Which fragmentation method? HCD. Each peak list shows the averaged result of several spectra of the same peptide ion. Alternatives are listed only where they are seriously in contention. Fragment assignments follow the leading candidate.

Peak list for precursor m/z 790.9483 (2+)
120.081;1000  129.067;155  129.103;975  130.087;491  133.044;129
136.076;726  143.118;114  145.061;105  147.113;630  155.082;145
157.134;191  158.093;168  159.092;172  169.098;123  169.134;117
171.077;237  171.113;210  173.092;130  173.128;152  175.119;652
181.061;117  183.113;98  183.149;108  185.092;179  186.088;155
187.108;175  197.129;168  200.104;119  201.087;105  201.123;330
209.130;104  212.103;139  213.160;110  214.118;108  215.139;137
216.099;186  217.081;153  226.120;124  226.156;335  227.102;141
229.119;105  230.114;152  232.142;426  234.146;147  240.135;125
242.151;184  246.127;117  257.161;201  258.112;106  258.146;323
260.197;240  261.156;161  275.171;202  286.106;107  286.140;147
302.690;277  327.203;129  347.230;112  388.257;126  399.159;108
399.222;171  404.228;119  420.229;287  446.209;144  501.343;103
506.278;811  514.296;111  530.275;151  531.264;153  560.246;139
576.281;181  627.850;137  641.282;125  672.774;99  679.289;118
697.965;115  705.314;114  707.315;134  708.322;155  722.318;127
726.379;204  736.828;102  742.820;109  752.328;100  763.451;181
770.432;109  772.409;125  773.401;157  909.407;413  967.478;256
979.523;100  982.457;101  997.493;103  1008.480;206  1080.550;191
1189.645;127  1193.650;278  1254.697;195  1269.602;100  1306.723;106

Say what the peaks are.
y1-H2O = 129.103; y1-NH3 = 130.087; y1 = 147.113; b2-NH3 = 209.130; b2 = 226.156; y2-H2O = 257.161; y2-NH3 = 258.146; y2 = 275.171; internal-GDL = 286.140; b3 = 327.203; y3 = 388.257; internal-PEGD = 399.159; y4 = 501.343; y11 2+ = 627.850; internal-PEGDLE = 641.282; b7-NH3 = 708.322; b9 = 967.478; b10 = 1080.550; b11 = 1193.650; y11 = 1254.697; b12 = 1306.723

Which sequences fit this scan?
KPTPEGDLEILLQK (99%)

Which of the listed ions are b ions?
b2, b3, b9, b10, b11 and b12.

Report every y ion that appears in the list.
y1, y2, y3, y4 and y11.

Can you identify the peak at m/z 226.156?
m/z 226.156: b2, the first 2 residues (KP), charge 1+.